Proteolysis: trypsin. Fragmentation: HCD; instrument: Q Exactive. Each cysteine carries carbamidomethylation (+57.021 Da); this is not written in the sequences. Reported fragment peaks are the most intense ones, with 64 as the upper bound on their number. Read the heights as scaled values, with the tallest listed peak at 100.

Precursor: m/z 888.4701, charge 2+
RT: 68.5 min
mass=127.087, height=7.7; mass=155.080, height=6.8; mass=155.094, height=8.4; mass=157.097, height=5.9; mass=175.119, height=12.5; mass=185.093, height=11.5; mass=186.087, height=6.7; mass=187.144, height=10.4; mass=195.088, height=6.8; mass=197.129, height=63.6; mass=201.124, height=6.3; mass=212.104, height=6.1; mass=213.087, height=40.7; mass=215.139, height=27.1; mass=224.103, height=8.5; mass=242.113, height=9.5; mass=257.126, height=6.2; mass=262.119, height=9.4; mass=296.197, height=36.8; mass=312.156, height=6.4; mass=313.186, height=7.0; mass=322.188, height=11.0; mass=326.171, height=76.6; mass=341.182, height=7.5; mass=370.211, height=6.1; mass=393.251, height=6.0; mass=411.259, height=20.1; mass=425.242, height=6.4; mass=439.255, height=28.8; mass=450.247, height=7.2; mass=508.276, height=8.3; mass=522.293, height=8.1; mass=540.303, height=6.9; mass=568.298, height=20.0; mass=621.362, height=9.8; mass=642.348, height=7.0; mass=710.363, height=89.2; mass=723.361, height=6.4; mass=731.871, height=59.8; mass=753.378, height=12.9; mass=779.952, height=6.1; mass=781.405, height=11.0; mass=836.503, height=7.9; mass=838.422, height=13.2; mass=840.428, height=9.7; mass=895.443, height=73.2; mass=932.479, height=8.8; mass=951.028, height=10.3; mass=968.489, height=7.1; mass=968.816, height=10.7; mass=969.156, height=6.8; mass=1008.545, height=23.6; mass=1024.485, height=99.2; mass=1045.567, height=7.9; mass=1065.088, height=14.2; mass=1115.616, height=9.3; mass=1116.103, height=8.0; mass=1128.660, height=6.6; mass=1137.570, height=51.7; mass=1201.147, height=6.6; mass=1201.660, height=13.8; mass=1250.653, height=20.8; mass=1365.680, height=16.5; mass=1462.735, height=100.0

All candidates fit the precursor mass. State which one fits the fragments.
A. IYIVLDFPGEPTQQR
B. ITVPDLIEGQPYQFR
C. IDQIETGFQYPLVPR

Candidate B: ITVPDLIEGQPYQFR. Totals of matched b and y ions: 1 for A, 15 for B and 1 for C.

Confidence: 99%
Peak annotations: 175.119 -> y1 | 185.093 -> PD-CO internal | 186.087 -> GQ internal | 187.144 -> a2 | 197.129 -> b2-H2O | 201.124 -> TV internal | 213.087 -> PD internal | 215.139 -> b2 | 296.197 -> b3-H2O | 312.156 -> VPD internal | 322.188 -> y2 | 326.171 -> PDL internal | 393.251 -> b4-H2O | 411.259 -> b4 | 425.242 -> VPDL internal | 439.255 -> PDLI internal | 450.247 -> y3 | 508.276 -> b5-H2O | 568.298 -> PDLIE internal | 621.362 -> b6-H2O | 710.363 -> y5 | 723.361 -> y12-NH3++ | 731.871 -> y12++ | 781.405 -> y13++ | 838.422 -> y6 | 895.443 -> y7 | 1024.485 -> y8 | 1137.570 -> y9 | 1250.653 -> y10 | 1365.680 -> y11 | 1462.735 -> y12